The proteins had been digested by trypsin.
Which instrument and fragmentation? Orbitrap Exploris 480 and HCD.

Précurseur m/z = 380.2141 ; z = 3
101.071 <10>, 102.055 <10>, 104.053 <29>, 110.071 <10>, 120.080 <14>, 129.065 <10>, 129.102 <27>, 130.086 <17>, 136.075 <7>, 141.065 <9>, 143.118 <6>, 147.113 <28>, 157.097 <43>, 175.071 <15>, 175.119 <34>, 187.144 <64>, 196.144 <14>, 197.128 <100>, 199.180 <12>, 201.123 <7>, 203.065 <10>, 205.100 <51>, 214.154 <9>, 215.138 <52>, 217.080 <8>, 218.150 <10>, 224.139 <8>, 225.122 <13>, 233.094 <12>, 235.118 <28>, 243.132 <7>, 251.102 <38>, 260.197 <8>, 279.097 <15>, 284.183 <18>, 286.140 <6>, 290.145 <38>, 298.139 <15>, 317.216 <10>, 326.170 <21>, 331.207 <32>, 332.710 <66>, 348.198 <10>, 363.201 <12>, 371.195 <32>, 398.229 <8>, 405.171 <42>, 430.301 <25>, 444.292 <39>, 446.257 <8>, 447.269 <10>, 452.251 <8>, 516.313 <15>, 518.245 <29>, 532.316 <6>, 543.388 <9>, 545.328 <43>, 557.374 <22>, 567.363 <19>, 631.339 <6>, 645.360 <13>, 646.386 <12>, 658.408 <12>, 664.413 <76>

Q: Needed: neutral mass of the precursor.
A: By the relation M = (m/z − 1.00728) × 3, M is 1137.620 Da.

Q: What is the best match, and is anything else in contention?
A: ELTMPHIVAK (prob. 99%)

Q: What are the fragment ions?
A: {"a1+": 102.055, "imm. M": 104.053, "imm. H": 110.071, "y1-H2O+": 129.102, "y1-NH3+": 130.086, "y1+": 147.113, "y2-NH3+": 201.123, "a2+": 215.138, "y2+": 218.150, "b2-H2O+": 225.122, "b2+": 243.132, "y5++": 284.183, "y3+": 317.216, "b3-H2O+": 326.170, "y6++": 332.710, "y7++": 398.229, "y4+": 430.301, "int(PHIV)": 447.269, "y5+": 567.363, "y6+": 664.413}

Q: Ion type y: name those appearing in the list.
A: y1, y2, y3, y4, y5, y6 and y7.

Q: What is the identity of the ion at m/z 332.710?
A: At m/z 332.710 the ion is y6++, which denotes the last 6 residues (PHIVAK), charge 2+.